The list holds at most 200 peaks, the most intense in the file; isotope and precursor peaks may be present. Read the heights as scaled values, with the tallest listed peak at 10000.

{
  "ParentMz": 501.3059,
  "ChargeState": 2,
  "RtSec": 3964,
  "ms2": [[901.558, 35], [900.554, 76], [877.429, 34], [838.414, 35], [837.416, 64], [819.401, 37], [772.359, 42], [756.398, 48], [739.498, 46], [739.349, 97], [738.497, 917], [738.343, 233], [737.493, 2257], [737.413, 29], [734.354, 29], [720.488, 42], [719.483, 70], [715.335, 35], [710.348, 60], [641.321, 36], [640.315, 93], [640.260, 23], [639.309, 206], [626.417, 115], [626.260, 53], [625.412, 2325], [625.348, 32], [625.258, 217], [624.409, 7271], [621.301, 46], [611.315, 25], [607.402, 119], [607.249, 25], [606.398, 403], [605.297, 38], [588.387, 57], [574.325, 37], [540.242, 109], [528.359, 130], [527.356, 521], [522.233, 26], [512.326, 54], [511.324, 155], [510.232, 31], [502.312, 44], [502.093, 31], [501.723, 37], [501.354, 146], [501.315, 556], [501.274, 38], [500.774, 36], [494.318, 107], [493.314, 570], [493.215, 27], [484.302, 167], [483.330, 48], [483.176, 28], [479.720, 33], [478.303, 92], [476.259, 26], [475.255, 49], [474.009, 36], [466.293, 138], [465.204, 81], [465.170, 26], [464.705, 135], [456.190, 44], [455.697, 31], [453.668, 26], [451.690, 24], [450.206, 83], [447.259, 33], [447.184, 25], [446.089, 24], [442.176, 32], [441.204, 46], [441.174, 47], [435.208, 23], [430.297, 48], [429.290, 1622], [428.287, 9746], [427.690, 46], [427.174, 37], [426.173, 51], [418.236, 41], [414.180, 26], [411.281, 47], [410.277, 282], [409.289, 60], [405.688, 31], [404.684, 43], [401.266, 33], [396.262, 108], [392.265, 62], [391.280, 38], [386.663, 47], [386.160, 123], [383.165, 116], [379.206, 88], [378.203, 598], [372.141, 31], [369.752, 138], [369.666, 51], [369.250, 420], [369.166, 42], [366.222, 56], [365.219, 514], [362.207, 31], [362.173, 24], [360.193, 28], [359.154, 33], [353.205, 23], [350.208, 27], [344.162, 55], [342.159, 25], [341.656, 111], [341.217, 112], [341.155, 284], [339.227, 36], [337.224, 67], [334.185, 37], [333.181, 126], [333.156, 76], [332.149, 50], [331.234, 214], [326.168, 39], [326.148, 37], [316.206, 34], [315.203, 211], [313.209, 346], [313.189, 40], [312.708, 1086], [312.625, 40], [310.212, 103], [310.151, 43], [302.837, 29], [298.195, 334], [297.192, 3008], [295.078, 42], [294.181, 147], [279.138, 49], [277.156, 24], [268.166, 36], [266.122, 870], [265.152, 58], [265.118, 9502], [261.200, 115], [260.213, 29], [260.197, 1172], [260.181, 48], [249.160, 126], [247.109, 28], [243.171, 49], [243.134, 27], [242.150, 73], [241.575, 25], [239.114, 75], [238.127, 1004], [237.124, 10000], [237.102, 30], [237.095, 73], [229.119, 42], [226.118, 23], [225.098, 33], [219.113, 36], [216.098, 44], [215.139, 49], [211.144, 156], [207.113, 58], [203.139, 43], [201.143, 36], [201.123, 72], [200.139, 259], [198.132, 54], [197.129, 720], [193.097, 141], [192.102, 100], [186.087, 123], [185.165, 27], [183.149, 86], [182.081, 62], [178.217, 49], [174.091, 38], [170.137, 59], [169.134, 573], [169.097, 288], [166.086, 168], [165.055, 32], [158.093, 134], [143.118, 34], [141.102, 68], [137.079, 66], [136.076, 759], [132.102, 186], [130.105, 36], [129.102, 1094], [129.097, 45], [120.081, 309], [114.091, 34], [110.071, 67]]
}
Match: TYIPVPAKI
P(correct): 0.99
Could also be: -
Mass error: +1.5 ppm
Matched intensity: 85%
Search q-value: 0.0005
Protein: CMP-N-acetylneuraminate-beta-galactosamide-alpha-2,3-sialyltransferase 1 (ST3GAL1, Q11201)
Residues: 229-237
Organism: Homo sapiens
Precursor neutral mass: 1000.597 Da
Residues whose order the peaks leave open: none
Annotated peaks: 237.124 -> a2 | 428.287 -> y4 | 265.118 -> b2 | 624.409 -> y6 | 297.192 -> int(PAK) | 625.412 -> y6 iso1 | 737.493 -> y7 | 429.290 -> y4 iso1 | 260.197 -> y2 | 312.708 -> y6++ | 238.127 -> a2 iso1 | 738.497 -> y7 iso1 | 266.122 -> b2 iso1 | 136.076 -> imm Y | 197.129 -> int(PV) | 378.203 -> b3 | 169.134 -> int(PV-CO) | 493.314 -> int(PVPAK) | 527.356 -> y5 | 365.219 -> int(PVPA) | 369.250 -> y7++ | 313.209 -> y6++ iso1 | 298.195 -> int(PAK) iso1 | 169.097 -> int(PA) | 410.277 -> y4-H2O | 200.139 -> int(AK) | 331.234 -> y3 | 132.102 -> y1 | 211.144 -> int(IP) | 294.181 -> int(PVP) | 369.752 -> y7++ iso1 | 528.359 -> y5 iso1 | 249.160 -> int(YI-CO) | 261.200 -> y2 iso1 | 626.417 -> y6 iso2 | 396.262 -> int(VPAK) | 494.318 -> int(PVPAK) iso1 | 310.212 -> int(IPV) | 379.206 -> b3 iso1 | 183.149 -> int(IP-CO) | 900.554 -> y8 | 141.102 -> int(PA-CO) | 137.079 -> imm Y iso1 | 170.137 -> int(PV-CO) iso1 | 366.222 -> int(PVPA) iso1 | 198.132 -> int(PV) iso1 | 475.255 -> b4 | 243.171 -> y2-NH3 | 430.297 -> y4 iso2 | 411.281 -> y4-H2O iso1 | 739.498 -> y7 iso2 | 574.325 -> b5 | 201.143 -> int(AK) iso1 | 268.166 -> int(VPA) | 901.558 -> y8 iso1 | 114.091 -> y1-H2O | 447.259 -> a4 | 360.193 -> b3-H2O | 247.109 -> b2-H2O | 350.208 -> a3 | 476.259 -> b4 iso1 | 277.156 -> int(YI)
Looks chimeric with: SHTDVVPVF, charge 2, m/z 500.76; its peaks: 166.086 -> y1 | 225.098 -> b2 | 326.148 -> b3 | 362.207 -> y3 | 441.174 -> b4 | 540.242 -> b5 | 639.309 -> b6

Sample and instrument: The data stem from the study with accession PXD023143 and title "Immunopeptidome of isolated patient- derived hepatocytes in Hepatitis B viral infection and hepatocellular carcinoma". organism=Homo sapiens. Sample conditions: extract: HLA-I bound peptides (immunoprecipitation). There was no protease digestion in this experiment. Fragment spectra were generated by HCD and measured on Orbitrap Fusion Lumos.